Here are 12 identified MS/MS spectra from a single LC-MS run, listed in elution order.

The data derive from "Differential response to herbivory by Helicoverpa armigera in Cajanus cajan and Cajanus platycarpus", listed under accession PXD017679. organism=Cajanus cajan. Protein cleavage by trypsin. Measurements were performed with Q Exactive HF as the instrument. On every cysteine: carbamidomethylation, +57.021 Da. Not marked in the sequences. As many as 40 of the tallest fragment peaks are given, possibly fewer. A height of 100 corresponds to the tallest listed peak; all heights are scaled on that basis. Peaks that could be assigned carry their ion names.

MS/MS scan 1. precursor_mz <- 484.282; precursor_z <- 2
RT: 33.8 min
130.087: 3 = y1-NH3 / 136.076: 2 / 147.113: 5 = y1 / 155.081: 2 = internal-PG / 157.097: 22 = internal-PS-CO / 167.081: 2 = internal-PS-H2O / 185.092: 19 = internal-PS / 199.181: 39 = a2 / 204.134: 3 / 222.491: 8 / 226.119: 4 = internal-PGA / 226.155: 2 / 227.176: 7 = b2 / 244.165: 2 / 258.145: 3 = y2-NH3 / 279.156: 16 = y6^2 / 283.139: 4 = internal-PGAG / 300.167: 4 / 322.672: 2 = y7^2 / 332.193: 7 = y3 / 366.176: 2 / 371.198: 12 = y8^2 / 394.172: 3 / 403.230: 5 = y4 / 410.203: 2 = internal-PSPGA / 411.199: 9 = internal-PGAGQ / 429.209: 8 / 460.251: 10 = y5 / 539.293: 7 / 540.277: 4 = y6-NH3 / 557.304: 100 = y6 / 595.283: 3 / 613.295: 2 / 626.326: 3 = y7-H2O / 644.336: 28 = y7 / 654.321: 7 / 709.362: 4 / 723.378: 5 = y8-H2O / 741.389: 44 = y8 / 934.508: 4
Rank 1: IIPSPGAGQK
Confidence: very strong
Other contenders: none found

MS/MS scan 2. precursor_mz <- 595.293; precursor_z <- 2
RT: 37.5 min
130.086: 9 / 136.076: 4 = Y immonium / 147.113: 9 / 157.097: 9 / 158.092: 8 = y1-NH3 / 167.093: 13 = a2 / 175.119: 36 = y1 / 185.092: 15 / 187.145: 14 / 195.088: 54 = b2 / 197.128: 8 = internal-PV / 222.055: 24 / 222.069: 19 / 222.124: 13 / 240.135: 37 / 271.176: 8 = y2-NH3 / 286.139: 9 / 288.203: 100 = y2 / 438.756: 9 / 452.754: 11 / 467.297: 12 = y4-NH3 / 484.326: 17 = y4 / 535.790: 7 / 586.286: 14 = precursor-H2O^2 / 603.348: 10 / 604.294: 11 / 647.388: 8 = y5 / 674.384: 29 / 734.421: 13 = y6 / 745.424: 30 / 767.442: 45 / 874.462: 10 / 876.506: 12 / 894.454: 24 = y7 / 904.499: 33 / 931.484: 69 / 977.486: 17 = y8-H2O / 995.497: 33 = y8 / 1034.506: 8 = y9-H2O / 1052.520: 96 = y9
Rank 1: HGTCSYPVIR
Confidence: very strong
Other contenders: none found
Likely interfering peptide: EKGEAALSDIR (2+, m/z 594.82): y5 603.348, y6 674.384, y7 745.424, y8 874.462, y9 931.484

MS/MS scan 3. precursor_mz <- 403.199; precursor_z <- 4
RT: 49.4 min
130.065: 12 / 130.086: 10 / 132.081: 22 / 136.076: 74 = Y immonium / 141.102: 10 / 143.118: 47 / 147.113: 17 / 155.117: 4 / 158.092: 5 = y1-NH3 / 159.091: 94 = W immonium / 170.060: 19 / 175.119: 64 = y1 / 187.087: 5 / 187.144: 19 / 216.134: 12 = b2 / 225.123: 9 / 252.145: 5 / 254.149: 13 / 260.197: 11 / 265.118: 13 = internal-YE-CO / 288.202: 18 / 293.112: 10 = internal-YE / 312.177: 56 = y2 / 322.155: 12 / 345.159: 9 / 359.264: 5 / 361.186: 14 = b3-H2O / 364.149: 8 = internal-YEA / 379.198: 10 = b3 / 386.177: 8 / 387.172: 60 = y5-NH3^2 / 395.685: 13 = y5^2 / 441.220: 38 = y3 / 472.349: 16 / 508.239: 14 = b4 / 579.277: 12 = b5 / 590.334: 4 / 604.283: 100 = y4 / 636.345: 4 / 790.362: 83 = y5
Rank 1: SKYEAAGIWYEHR
Confidence: very strong
Other contenders: none found

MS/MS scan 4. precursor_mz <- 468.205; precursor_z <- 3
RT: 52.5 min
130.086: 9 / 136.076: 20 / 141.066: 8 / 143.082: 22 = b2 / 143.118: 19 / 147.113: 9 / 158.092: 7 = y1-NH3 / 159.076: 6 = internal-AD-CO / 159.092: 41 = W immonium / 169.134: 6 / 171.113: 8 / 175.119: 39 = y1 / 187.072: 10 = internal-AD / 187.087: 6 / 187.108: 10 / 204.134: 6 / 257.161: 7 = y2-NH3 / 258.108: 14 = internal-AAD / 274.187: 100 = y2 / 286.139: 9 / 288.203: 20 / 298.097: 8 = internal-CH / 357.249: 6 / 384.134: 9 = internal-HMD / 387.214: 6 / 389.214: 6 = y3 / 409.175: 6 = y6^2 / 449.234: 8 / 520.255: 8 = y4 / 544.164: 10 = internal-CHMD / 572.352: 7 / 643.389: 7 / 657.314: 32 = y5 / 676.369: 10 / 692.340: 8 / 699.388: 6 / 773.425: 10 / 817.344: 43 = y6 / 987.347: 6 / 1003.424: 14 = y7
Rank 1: AAADAWCHMDVR
Confidence: very strong
Other contenders: none found

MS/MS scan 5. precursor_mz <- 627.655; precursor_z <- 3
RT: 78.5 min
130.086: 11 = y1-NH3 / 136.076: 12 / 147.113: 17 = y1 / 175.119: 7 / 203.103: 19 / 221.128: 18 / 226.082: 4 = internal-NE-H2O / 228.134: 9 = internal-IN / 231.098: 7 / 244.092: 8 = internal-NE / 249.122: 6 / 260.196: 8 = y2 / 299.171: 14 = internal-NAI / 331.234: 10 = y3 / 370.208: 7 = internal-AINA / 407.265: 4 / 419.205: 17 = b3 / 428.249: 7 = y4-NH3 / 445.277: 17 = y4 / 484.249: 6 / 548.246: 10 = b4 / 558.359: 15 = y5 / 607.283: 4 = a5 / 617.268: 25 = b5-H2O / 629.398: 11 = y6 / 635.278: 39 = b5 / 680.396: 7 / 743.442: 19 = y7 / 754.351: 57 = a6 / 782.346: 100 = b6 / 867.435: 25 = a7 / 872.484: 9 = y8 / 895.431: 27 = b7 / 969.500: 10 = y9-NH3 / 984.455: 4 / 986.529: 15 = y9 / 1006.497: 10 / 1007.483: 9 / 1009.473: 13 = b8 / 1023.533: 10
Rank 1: RFDESFINENAINAIK
Confidence: very strong
Other contenders: none found

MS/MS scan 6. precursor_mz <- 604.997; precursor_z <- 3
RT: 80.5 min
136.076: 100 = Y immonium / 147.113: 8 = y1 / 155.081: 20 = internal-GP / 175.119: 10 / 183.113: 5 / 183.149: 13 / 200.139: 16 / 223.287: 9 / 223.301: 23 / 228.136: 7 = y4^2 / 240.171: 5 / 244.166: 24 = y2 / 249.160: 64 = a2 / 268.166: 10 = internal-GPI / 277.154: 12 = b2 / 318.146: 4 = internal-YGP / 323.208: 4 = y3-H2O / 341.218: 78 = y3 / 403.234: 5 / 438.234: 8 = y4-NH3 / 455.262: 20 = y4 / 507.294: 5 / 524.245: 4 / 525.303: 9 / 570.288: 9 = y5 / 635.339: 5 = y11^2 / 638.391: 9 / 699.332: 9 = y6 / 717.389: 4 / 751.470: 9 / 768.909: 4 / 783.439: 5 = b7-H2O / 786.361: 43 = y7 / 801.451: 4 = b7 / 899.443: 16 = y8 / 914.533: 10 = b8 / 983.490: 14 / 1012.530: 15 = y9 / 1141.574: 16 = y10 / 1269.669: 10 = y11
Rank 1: IYGPIKELLSEDNPPK
Confidence: very strong
Other contenders: none found

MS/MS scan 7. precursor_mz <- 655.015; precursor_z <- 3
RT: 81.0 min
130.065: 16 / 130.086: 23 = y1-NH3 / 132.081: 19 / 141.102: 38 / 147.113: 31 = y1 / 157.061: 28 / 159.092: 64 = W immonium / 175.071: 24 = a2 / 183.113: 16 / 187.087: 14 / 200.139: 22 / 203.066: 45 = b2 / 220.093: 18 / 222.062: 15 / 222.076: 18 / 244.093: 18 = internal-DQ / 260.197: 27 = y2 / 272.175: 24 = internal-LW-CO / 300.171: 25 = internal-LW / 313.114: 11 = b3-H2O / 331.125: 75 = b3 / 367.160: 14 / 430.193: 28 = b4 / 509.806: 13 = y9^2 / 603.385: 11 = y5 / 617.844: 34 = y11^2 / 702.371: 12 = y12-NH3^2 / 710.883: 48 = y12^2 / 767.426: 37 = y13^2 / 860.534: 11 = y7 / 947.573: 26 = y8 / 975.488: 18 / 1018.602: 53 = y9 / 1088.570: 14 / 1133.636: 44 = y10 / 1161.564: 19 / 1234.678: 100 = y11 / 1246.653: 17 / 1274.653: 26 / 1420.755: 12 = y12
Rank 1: SDQVLWTDASTRPFVIK
Confidence: very strong
Other contenders: none found

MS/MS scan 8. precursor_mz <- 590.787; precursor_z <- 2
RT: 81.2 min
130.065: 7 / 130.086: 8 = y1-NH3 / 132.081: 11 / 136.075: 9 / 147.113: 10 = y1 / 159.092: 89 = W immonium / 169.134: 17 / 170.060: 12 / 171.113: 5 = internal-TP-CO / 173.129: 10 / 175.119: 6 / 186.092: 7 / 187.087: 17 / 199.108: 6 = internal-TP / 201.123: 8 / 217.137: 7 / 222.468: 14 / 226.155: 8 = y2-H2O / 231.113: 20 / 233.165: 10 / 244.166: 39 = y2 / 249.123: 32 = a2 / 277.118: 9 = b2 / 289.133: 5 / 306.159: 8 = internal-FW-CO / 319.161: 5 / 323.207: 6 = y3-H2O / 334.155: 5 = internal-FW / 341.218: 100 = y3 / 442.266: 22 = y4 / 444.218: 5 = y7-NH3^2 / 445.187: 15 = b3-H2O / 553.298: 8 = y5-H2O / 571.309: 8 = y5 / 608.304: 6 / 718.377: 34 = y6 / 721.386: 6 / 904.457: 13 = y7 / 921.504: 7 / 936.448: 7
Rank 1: EFWFETPPK
Confidence: very strong
Other contenders: none found

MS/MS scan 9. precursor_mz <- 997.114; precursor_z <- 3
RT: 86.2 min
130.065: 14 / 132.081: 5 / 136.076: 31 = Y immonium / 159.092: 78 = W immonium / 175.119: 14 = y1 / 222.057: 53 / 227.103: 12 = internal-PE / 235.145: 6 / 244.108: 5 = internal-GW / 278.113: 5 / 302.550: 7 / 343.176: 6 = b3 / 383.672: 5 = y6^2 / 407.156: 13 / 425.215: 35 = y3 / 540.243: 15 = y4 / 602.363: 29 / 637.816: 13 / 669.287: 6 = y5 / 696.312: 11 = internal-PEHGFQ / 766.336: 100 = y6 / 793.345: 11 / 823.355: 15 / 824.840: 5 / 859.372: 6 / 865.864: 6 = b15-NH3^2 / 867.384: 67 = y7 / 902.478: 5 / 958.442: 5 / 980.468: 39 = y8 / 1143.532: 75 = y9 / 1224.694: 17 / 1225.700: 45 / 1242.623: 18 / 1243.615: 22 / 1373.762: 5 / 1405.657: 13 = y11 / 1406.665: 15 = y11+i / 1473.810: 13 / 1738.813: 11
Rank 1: VGWSEESNPEHGFQYVYLTPEDYSR
Confidence: strong
Other contenders: none found

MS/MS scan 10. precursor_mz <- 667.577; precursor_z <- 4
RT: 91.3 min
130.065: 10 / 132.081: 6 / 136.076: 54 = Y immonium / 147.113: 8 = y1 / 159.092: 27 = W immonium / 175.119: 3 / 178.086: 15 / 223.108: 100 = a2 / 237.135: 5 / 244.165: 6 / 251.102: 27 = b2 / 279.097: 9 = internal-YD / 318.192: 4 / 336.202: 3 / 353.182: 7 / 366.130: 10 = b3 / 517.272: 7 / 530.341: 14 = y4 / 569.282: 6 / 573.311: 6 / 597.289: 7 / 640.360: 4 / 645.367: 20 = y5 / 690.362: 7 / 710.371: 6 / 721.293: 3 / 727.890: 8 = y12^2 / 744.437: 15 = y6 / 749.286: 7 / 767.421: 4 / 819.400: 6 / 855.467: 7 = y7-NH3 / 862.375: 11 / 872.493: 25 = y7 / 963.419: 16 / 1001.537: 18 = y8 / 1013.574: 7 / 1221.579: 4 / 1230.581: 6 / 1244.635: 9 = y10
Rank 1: SYDYFDAHLTPLGWEQVDNLRK
Confidence: strong
Other contenders: none found

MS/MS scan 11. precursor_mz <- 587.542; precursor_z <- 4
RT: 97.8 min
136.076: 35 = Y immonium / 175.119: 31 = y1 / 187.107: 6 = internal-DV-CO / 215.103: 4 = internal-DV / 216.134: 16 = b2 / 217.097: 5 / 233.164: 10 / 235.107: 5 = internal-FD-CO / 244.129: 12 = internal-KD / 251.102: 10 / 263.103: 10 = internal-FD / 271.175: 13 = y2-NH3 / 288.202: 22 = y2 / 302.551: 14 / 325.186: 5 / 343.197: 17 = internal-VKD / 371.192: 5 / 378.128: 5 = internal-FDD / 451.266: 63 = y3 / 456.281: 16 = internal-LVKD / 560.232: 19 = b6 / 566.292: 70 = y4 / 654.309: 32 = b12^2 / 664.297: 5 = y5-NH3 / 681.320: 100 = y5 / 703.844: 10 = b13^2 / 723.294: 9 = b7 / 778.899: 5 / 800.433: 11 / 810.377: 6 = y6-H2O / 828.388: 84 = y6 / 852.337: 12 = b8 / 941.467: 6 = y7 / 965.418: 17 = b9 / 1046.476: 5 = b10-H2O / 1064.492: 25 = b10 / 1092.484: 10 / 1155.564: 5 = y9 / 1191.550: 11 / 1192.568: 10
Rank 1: SKGDGDYELVKDVIFDDYLR
Confidence: very strong
Other contenders: none found

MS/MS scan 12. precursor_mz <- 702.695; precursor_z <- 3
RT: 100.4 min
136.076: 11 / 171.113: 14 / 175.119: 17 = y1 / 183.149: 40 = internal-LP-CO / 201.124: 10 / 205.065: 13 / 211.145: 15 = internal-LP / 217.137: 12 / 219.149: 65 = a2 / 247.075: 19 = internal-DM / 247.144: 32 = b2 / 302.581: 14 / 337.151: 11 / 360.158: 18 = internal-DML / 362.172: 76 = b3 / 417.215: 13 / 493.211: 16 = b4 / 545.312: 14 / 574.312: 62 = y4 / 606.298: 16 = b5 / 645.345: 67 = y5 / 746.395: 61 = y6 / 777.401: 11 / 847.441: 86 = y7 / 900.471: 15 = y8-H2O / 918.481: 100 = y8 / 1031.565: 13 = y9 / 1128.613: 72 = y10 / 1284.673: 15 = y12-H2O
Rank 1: FVDMLPTSSPIATTAWNVR
Confidence: very strong
Other contenders: none found